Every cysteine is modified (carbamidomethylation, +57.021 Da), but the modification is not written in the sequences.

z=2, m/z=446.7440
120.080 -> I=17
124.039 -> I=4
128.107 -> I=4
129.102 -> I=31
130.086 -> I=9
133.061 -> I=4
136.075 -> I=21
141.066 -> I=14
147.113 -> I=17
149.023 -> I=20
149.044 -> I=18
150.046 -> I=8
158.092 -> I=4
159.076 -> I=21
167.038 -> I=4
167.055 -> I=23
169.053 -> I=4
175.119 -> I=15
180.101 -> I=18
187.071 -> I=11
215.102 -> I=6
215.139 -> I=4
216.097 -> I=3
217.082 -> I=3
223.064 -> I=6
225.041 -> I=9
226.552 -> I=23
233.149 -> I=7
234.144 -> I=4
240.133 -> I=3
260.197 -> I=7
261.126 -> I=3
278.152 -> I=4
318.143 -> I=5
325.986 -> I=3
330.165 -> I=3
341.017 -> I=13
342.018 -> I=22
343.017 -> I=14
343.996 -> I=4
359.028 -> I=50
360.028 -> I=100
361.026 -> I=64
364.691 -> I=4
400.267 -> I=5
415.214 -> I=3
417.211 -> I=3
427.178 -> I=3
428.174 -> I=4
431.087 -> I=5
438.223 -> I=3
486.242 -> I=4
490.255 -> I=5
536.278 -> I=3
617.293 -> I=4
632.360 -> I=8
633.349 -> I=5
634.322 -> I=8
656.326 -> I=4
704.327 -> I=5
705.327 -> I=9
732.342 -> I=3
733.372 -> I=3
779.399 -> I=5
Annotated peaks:
129.10  y1-H2O+
130.09  y1-NH3+
147.11  y1+
260.20  y2+
261.13  b2+
318.14  b3+
417.21  b4+
486.24  b5-H2O+
632.36  y6+
779.40  y7+
Candidate: IM[Oxidation]GVSEIK
Match confidence: 0.90
Mods: oxidation on M2
Elemental formula: C38H69N9O13S
Calculated mass: 891.4736 Da
Precursor error: -0.1 ppm
Cleavages seen: 6 of 7
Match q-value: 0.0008
Protein match: Chemotaxis protein CheA (CBS1_00375, A0ABX5QPM3)
Position in protein: 253-260
Species: Fervidobacterium changbaicum
Observed mass: 891.473 Da

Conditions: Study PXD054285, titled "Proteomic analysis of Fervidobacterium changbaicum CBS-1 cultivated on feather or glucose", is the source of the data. The biological material was derived from Fervidobacterium changbaicum. Bead-beating protein extraction, short SDS-PAGE migration, single band excision, cysteine alkylation, trypsin digestion; Exploris 480 data-dependent acquisition, label-free spectral counting. The protease here was trypsin. Instrument used: Orbitrap Exploris 480.